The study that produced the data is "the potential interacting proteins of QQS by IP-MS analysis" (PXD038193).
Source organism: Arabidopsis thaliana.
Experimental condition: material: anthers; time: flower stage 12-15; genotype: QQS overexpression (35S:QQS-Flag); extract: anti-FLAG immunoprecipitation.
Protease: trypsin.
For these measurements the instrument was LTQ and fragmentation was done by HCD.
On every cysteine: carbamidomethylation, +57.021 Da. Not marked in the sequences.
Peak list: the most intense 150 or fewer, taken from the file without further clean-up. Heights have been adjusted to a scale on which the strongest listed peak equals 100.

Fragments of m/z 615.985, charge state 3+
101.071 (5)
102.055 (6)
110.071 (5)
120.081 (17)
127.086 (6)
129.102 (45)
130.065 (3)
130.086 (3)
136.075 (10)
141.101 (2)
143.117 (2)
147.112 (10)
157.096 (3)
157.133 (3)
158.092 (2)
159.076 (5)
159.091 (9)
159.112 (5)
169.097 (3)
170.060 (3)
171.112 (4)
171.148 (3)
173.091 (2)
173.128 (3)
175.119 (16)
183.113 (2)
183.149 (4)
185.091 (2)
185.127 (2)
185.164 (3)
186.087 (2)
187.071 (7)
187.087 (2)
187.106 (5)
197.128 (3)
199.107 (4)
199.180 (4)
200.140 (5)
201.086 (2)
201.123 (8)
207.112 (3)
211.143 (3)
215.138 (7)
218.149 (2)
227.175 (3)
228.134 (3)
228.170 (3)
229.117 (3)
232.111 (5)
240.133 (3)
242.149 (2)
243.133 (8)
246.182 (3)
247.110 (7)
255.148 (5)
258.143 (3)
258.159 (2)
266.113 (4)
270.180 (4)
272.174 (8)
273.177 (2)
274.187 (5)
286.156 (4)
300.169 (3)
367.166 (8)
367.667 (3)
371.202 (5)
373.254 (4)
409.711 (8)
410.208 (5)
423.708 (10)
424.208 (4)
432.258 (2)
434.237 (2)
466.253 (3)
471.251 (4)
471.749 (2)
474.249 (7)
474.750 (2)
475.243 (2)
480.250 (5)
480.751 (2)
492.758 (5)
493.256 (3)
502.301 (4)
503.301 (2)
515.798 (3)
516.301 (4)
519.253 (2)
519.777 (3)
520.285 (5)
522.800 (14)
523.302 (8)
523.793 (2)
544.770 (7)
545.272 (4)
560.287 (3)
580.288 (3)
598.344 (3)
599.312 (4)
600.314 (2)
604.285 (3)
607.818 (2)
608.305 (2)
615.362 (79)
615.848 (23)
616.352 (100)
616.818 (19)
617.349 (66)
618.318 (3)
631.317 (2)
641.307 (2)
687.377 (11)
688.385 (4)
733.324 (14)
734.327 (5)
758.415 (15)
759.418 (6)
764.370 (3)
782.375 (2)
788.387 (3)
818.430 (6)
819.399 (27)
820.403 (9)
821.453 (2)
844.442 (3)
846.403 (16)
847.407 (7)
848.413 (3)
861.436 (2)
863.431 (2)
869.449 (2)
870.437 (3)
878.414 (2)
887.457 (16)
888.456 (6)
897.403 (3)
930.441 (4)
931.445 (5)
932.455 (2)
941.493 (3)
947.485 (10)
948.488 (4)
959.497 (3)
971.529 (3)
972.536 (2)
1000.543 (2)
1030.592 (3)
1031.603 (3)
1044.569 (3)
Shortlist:
#1 ISHHEEIIEAANEVVR | firm, 99%
PTMs: none
Molecular formula: C79H128N24O27
Calculated mass: 1844.9381 Da
Explained intensity: 23%
Neutral mass: 1844.933 Da
Identified fragments:
* 175.119 = y(1)+
* 274.187 = y(2)+
* 373.254 = y(3)+
* 502.301 = y(4)+
* 687.377 = y(6)+
* 758.415 = y(7)+
* 887.457 = y(8)+
* 1000.543 = y(9)+
* 201.123 = b(2)+
* 475.243 = b(4)+
* 604.285 = b(5)+
* 733.324 = b(6)+
* 367.166 = b(6)++
* 846.403 = b(7)+
* 423.708 = b(7)++
* 959.497 = b(8)+
* 480.250 = b(8)++
* 544.770 = b(9)++
* 580.288 = b(10)++
* 158.092 = y(1)-NH3+
* 599.312 = y(5)-NH3+
* 869.449 = y(8)-H2O+
* 870.437 = y(8)-NH3+
* 183.113 = b(2)-H2O+
* 229.117 = b(4)-H2O++
* 173.128 = a(2)+
* 102.055 = immonium E
* 110.071 = immonium H
* 367.667 = b(6)++ iso1
* 424.208 = b(7)++ iso1
* 480.751 = b(8)++ iso1
* 503.301 = y(4)+ iso1
* 545.272 = b(9)++ iso1
* 600.314 = y(5)-NH3+ iso1
* 688.385 = y(6)+ iso1
* 734.327 = b(6)+ iso1
* 759.418 = y(7)+ iso1
* 847.407 = b(7)+ iso1
* 848.413 = b(7)+ iso2
* 888.456 = y(8)+ iso1